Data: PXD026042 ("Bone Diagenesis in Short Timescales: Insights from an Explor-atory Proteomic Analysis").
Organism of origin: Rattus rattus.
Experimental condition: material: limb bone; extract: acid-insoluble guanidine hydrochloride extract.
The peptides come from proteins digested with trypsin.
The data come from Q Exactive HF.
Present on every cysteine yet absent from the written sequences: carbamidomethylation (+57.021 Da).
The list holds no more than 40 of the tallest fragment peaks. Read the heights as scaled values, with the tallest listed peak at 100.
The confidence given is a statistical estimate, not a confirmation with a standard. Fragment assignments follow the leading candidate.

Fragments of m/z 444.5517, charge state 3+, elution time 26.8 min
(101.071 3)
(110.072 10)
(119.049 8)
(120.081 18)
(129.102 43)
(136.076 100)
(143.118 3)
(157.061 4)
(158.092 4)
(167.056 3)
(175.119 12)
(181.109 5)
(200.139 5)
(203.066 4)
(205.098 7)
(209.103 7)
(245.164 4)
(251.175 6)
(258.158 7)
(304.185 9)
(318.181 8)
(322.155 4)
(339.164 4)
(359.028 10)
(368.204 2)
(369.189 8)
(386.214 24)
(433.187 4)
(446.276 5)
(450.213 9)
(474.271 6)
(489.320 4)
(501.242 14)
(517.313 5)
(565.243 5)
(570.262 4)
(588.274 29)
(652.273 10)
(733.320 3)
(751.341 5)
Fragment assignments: 175.119 y1 | 322.155 y2 | 450.213 y3 | 565.243 y4 | 652.273 y5 | 200.139 b2 | 517.313 b5 | 158.092 y1-17 | 258.158 y2-64 | 386.214 y3-64 | 433.187 y3-17 | 501.242 y4-64 | 588.274 y5-64 | 751.341 y6-64 | 570.262 b10-18^2 | 489.320 a5 | 203.066 internal-SD | 205.098 internal-FG | 318.181 internal-FGL | 446.276 internal-KFGL | 101.071 immonium Q | 120.081 immonium F | 136.076 immonium Y
Likeliest peptide: AKFGLYSDQM[Oxidation]R (confident, 99%)
Formula: C58H90N16O18S
Precursor error: -0.5 ppm
Intensity explained: 69%
Bonds covered: 7 of 10
Source protein: Apolipoprotein A-I (Apoa1, P04639)
Precursor neutral mass: 1330.633 Da